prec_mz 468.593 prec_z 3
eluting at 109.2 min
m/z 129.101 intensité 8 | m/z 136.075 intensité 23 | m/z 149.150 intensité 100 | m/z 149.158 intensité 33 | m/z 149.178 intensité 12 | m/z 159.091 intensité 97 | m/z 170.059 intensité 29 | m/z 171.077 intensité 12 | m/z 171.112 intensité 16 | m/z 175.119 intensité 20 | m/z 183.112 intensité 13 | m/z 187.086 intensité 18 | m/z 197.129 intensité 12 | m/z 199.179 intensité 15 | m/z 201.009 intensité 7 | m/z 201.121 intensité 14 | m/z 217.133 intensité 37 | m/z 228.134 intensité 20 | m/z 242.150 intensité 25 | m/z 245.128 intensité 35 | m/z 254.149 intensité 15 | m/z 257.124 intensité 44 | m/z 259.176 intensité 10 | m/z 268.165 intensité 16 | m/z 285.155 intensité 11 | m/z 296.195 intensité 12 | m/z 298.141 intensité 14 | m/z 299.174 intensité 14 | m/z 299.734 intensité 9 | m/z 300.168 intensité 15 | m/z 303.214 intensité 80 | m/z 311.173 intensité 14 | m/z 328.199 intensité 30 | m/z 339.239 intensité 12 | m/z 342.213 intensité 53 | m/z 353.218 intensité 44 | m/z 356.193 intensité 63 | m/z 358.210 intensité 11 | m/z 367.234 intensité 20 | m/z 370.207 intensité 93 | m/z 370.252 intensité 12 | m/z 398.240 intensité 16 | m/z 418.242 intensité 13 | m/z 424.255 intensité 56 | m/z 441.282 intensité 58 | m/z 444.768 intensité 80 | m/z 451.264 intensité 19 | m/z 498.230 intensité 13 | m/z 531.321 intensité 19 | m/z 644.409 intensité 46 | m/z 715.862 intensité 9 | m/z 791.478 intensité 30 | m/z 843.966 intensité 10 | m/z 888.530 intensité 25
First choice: ESLWPFLIDKR (0.99)
PTMs: none | Molecular formula: C67H102N16O17 | Calculated mass: 1402.7609 Da | Cleavages seen: 7 of 10 | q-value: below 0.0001 | Protein: Methionine adenosyltransferase 2 subunit beta (MAT2B, Q9NZL9) | Protein's organism: Homo sapiens | Neutral mass: 1402.757 Da
Annotated peaks:
159.091  imm(W)
175.119  y1
303.214  y2
358.210  internal PFL
418.242  y3
444.768  y7++
498.230  b4-H2O
531.321  y4
644.409  y5
791.478  y6
888.530  y7

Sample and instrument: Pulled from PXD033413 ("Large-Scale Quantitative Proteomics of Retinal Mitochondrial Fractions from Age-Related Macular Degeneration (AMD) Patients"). Sampled organism(s): Homo sapiens. Conditions of this sample: material: retinal pigment epithelium, organelle-enriched fraction; clinical group: early AMD (Minnesota Grading System stage 2). Protease: trypsin. Instrument used: Orbitrap Fusion Lumos.